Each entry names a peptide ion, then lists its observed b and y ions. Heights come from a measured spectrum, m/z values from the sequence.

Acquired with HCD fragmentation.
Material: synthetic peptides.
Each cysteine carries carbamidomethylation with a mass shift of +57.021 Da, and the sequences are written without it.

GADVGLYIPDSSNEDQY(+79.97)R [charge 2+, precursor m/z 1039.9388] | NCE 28
- 175.119|1 [y1]
- 244.093|5 [b3]
- 400.183|3 [b5]
- 513.267|9 [b6]
- 546.207|3 [y3]
- 645.735|5 [y10²⁺]
- 661.234|2 [y4]
- 676.330|20 [b7]
- 789.414|10 [b8]
- 1078.384|13 [y8]
- 1193.411|4 [y9]
- 1290.463|100 [y10]
- 1403.547|17 [y11]
- 1566.611|11 [y12]
- 1736.716|2 [y14]

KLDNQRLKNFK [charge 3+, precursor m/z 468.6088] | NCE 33
- 147.113|23 [y1]
- 242.186|3 [b2]
- 294.181|20 [y2]
- 357.213|4 [b3]
- 378.212|2 [b6²⁺]
- 408.224|13 [y3]
- 434.754|3 [b7²⁺]
- 467.285|2 [y7²⁺]
- 498.801|5 [b8²⁺]
- 524.307|30 [y8²⁺]
- 536.319|3 [y4]
- 555.823|5 [b9²⁺]
- 581.820|55 [y9²⁺]
- 629.357|18 [b10²⁺]
- 638.362|100 [y10²⁺]
- 649.403|3 [y5]
- 755.416|6 [b6]
- 805.504|1 [y6]
- 868.500|10 [b7]

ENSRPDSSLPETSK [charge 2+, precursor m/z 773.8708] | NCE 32
- 147.113|15 [y1]
- 234.145|31 [y2]
- 335.193|44 [y3]
- 464.235|5 [y4]
- 487.226|13 [b4]
- 542.257|5 [b10²⁺]
- 561.288|77 [y5]
- 699.306|33 [b6]
- 709.350|13 [y13²⁺]
- 848.436|13 [y8]
- 873.370|15 [b8]
- 986.454|100 [b9]
- 1060.516|15 [y10]
- 1212.549|33 [b11]
- 1313.597|13 [b12]
- 1400.629|5 [b13]

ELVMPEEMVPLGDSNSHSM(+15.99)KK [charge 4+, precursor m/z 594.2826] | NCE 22
- 243.134|1 [b2]
- 342.202|1 [b3]
- 439.547|36 [y12³⁺]
- 472.570|2 [y13³⁺]
- 473.243|2 [b4]
- 553.748|5 [y10²⁺]
- 610.290|3 [y11²⁺]
- 634.629|17 [y17³⁺]
- 658.817|100 [y12²⁺]
- 678.309|4 [y18³⁺]
- 708.351|4 [y13²⁺]
- 773.871|2 [y14²⁺]
- 828.381|9 [b7]
- 838.393|2 [y15²⁺]
- 959.421|13 [b8]
- 1058.490|3 [b9]

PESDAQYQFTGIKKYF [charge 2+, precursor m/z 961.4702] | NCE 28
- 166.086|4 [y1]
- 227.103|38 [b2]
- 314.135|21 [b3]
- 329.150|23 [y2]
- 429.162|32 [b4]
- 457.245|57 [y3]
- 500.199|6 [b5]
- 585.340|83 [y4]
- 628.257|35 [b6]
- 698.424|8 [y5]
- 755.445|37 [y6]
- 797.399|28 [b14²⁺]
- 856.493|47 [y7]
- 878.931|100 [b15²⁺]
- 919.379|32 [b8]
- 1003.561|46 [y8]
- 1066.448|15 [b9]
- 1294.683|27 [y10]
- 1337.601|21 [b12]
- 1593.791|6 [b14]

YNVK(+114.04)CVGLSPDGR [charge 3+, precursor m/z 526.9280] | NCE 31
- 175.119|4 [y1]
- 222.614|38 [y4²⁺]
- 232.140|52 [y2]
- 266.130|21 [y5²⁺]
- 278.114|47 [b2]
- 347.167|18 [y3]
- 377.182|11 [b3]
- 444.220|93 [y4]
- 468.224|4 [b7²⁺]
- 531.252|100 [y5]
- 601.801|18 [y10²⁺]
- 619.320|7 [b4]
- 644.336|30 [y6]
- 651.335|7 [y11²⁺]
- 701.358|88 [y7]
- 779.350|13 [b5]
- 800.426|17 [y8]
- 878.419|6 [b6]
- 935.440|13 [b7]
- 960.457|16 [y9]
- 1048.524|2 [b8]

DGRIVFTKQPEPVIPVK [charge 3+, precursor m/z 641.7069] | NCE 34
- 147.113|42 [y1]
- 173.056|2 [b2]
- 246.181|8 [y2]
- 326.723|8 [y6²⁺]
- 329.157|9 [b3]
- 343.234|100 [y3]
- 439.771|8 [y8²⁺]
- 442.241|7 [b4]
- 456.318|13 [y4]
- 459.264|4 [b8²⁺]
- 523.293|45 [b9²⁺]
- 541.309|19 [b5]
- 555.386|2 [y5]
- 571.819|4 [b10²⁺]
- 618.372|2 [y11²⁺]
- 636.341|12 [b11²⁺]
- 652.439|43 [y6]
- 684.867|3 [b12²⁺]
- 688.378|26 [b6]
- 734.401|13 [b13²⁺]
- 781.482|5 [y7]
- 789.425|31 [b7]
- 790.943|5 [b14²⁺]
- 878.535|39 [y8]
- 917.520|48 [b8]
- 1045.579|13 [b9]
- 1271.674|3 [b11]

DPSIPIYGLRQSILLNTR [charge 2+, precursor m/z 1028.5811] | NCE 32
- 175.119|2 [y1]
- 300.119|2 [b3]
- 822.483|2 [y14²⁺]
- 971.068|100 [y17²⁺]

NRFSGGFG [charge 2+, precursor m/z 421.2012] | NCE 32
- 223.108|13 [y2]
- 271.151|7 [b2]
- 418.220|2 [b3]
- 505.252|4 [b4]
- 562.273|9 [b5]
- 619.295|100 [b6]
- 766.363|2 [b7]

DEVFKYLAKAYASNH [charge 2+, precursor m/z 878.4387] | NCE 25
- 156.077|85 [y1]
- 245.077|45 [b2]
- 270.120|29 [y2]
- 344.145|94 [b3]
- 357.152|41 [y3]
- 428.189|37 [y4]
- 491.214|32 [b4]
- 569.288|5 [y10²⁺]
- 591.252|37 [y5]
- 619.309|11 [b5]
- 633.336|34 [y11²⁺]
- 662.289|55 [y6]
- 706.870|70 [y12²⁺]
- 756.404|60 [y13²⁺]
- 782.372|50 [b6]
- 790.384|48 [y7]
- 800.904|27 [b14²⁺]
- 820.925|43 [y14²⁺]
- 861.421|82 [y8]
- 895.456|45 [b7]
- 966.493|33 [b8]
- 974.505|55 [y9]
- 1094.588|23 [b9]
- 1137.569|100 [y10]
- 1165.625|22 [b10]
- 1265.664|28 [y11]
- 1328.688|16 [b11]
- 1399.726|21 [b12]
- 1412.732|15 [y12]
- 1486.758|12 [b13]
- 1600.801|29 [b14]

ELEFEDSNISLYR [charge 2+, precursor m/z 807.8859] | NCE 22
- 175.119|20 [y1]
- 243.134|34 [b2]
- 338.182|42 [y2]
- 372.177|48 [b3]
- 451.266|23 [y3]
- 519.245|14 [b4]
- 538.298|100 [y4]
- 548.767|2 [y9²⁺]
- 622.301|22 [y10²⁺]
- 648.288|15 [b5]
- 651.382|20 [y5]
- 686.823|25 [y11²⁺]
- 743.365|4 [y12²⁺]
- 763.314|7 [b6]
- 765.425|19 [y6]
- 850.346|4 [b7]
- 852.457|32 [y7]
- 964.389|4 [b8]
- 967.484|76 [y8]
- 1077.474|16 [b9]
- 1096.527|66 [y9]
- 1164.505|4 [b10]
- 1243.595|57 [y10]
- 1277.590|2 [b11]
- 1372.638|23 [y11]
- 1440.653|3 [b12]

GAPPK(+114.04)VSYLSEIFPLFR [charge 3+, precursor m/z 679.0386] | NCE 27
- 129.066|2 [b2]
- 175.119|2 [y1]
- 226.119|3 [b3]
- 266.666|7 [y4²⁺]
- 322.187|1 [y2]
- 340.200|8 [y5²⁺]
- 435.271|1 [y3]
- 504.779|1 [y8²⁺]
- 532.324|43 [y4]
- 557.798|2 [b10²⁺]
- 565.309|3 [b5]
- 664.378|3 [b6]
- 679.393|100 [y5]
- 751.410|2 [b7]
- 792.477|20 [y6]
- 905.499|15 [y14²⁺]
- 914.473|4 [b8]
- 921.519|8 [y7]
- 954.025|11 [y15²⁺]
- 1008.551|20 [y8]
- 1027.557|3 [b9]
- 1114.589|3 [b10]
- 1121.635|2 [y9]
- 1243.632|6 [b11]
- 1356.716|2 [b12]

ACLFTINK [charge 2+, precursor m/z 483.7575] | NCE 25
- 147.113|4 [y1]
- 232.075|58 [b2]
- 261.156|12 [y2]
- 345.159|15 [b3]
- 374.240|6 [y3]
- 448.239|25 [y7²⁺]
- 475.287|16 [y4]
- 492.228|1 [b4]
- 593.275|1 [b5]
- 622.356|55 [y5]
- 735.440|100 [y6]
- 895.471|5 [y7]

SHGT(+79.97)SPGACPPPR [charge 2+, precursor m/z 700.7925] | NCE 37
- 175.119|8 [y1]
- 225.098|100 [b2]
- 282.120|18 [b3]
- 369.224|9 [y3]
- 466.277|35 [y4]
- 626.308|5 [y5]
- 754.366|9 [y7]
- 851.419|82 [y8]
- 938.451|39 [y9]
- 1176.487|8 [y11]